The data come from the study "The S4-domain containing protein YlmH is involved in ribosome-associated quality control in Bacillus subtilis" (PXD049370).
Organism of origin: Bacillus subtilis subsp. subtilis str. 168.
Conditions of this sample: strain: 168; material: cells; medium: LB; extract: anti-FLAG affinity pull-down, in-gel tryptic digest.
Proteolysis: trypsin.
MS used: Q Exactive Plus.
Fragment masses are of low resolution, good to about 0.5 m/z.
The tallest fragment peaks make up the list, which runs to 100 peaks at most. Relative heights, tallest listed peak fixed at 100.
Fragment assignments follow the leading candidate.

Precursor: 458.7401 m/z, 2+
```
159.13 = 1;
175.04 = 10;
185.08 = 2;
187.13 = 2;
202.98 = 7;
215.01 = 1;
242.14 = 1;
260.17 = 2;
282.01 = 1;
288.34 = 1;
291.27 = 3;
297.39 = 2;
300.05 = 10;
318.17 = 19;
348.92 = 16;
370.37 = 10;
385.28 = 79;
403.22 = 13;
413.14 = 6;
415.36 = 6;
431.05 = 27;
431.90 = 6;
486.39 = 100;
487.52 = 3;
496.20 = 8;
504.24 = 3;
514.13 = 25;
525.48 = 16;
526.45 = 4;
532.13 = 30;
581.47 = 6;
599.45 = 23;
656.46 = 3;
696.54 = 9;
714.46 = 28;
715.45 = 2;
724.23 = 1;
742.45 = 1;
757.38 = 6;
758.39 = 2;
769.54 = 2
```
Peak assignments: 385.28 -> y3 +PIR | 486.39 -> y4 +T | 599.45 -> y5 +L | 714.46 -> y6 +D | 202.98 -> b2 +DS | 318.17 -> b3 +D | 431.05 -> b4 +L | 532.13 -> b5 +T | 581.47 -> y5-18 | 291.27 -> y5-18^2+ | 696.54 -> y6-18 | 348.92 -> y6-18^2+ | 185.08 -> b2-18 | 300.05 -> b3-18 | 413.14 -> b4-18 | 514.13 -> b5-18 | 403.22 -> a4 | 504.24 -> a5 | 175.04 -> y1 or a2 | 431.90 -> b4 iso1 | 487.52 -> y4 iso1 | 715.45 -> y6 iso1
Candidate: DSDLTPIR
Confidence: 99%
Modifications: none | Formula: C38H65N11O15 | Calculated mass: 915.4662 Da | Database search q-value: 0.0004 | Taxon: Bacillus subtilis | Precursor neutral mass: 915.466 Da | Order taken from the database: D1-S2, P6-R8